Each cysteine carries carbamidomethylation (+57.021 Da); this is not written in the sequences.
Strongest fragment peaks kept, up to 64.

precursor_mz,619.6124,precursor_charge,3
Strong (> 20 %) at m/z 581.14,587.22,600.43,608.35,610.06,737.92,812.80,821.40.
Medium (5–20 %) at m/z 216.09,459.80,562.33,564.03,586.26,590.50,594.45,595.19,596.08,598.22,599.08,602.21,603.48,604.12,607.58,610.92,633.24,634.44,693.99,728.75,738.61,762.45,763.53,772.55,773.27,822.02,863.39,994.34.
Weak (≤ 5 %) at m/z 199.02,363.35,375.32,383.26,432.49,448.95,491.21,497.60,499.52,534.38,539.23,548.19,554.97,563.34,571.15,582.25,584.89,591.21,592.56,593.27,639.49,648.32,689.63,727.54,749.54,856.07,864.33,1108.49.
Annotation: 491.21 (y4) | 562.33 (y5) | 633.24 (y6) | 762.45 (y7) | 1108.49 (y11) | 554.97 (y11^2+) | 737.92 (y14^2+) | 821.40 (y15^2+) | 216.09 (b2) | 593.27 (b5) | 375.32 (b6^2+) | 648.32 (b12^2+) | 856.07 (b16^2+) | 772.55 (y15-H3PO4^2+) | 448.95 (b9-H3PO4^2+) | 499.52 (b10-H3PO4^2+) | 564.03 (b11-H3PO4^2+) | 863.39 (y8 or b8) | 587.22 (prec-H3PO4^3+) | 563.34 (y5 M+1) | 634.44 (y6 M+1)
Proposed sequence: SQS(ph)PLRGGMTEAAQTDK (firm, 99%)
PTMs: phosphorylation on S3
Precursor mass error: +1.0 ppm
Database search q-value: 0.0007
Protein match: BAG family molecular chaperone regulator 3 (Bag3, Q9JLV1)

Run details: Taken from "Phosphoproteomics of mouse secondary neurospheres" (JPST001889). organism=Mus musculus. Experimental condition: material: secondary neurospheres (neural stem cells). Enzyme used for proteolysis: trypsin. Acquisition instrument: LTQ Orbitrap. MS2 resolution: low (0.5 m/z tolerance).